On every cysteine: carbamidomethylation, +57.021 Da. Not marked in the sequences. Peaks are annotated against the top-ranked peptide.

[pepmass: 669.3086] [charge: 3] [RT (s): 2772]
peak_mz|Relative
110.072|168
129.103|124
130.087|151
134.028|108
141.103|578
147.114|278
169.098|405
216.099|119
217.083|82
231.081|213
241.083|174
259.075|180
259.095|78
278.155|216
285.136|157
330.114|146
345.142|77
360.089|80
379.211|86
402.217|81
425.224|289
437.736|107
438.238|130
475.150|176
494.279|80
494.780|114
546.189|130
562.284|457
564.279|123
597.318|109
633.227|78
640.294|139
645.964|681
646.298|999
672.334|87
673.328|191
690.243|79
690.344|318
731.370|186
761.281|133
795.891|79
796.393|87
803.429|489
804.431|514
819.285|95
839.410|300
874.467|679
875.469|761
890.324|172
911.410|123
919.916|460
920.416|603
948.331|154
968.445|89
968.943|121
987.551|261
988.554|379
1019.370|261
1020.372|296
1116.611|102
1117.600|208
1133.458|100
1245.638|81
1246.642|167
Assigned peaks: 147.114 = y1, 278.155 = y2, 425.224 = y3, 562.284 = y4, 690.344 = y5, 803.429 = y6, 402.217 = y6++, 874.467 = y7, 437.736 = y7++, 987.551 = y8, 494.279 = y8++, 1245.638 = y10, 169.098 = b2, 761.281 = b7, 890.324 = b8, 1019.370 = b9, 129.103 = y1-H2O, 130.087 = y1-NH3, 141.103 = a2, 379.211 = internal LQH, 690.243 = internal PCSESQ[Deamidated], 110.072 = immonium H, 875.469 = y7 13C, 1020.372 = b9 13C
Shortlist: {"APCSESQ[Deamidated]EELALQHFMK": 0.99}
Explained intensity: 45%; From protein: TNF receptor-associated factor 1 (TRAF1, Q13077); Species: Homo sapiens; Precursor neutral mass: 2004.904 Da; Residues whose order the peaks leave open: A1-P2, C3-Q7

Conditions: The analysed material came from Homo sapiens. Protein cleavage by trypsin. Ions fragmented via HCD.